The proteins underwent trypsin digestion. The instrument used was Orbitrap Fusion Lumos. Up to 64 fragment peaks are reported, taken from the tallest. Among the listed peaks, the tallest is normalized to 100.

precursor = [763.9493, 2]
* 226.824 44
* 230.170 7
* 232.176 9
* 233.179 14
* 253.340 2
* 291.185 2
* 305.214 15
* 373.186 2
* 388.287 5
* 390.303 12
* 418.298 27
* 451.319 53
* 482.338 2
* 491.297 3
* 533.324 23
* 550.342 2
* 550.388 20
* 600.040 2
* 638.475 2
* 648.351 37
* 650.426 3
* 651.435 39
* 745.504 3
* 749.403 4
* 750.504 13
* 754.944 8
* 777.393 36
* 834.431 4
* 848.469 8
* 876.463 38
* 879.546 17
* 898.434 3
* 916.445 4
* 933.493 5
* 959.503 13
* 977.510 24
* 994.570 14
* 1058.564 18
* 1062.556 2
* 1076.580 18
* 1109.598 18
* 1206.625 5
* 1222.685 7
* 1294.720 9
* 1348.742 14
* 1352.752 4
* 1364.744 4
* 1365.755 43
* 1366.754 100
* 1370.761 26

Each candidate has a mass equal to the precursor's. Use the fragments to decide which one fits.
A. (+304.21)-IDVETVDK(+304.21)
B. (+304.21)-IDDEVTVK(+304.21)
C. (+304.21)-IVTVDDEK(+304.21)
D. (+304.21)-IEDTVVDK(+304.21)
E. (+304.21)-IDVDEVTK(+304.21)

Candidate B.

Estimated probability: 0.99
Assignments:
305.21 cleaved tag
390.30 a1
418.30 b1
451.32 y1
533.32 b2
550.39 y2
648.35 b3
651.44 y3
749.40 a4
750.50 y4
754.94 p-H2O^2
777.39 b4
848.47 a5
876.46 b5
879.55 y5
959.50 b6-H2O
977.51 b6
994.57 y6
1058.56 b7-H2O
1076.58 b7
1109.60 y7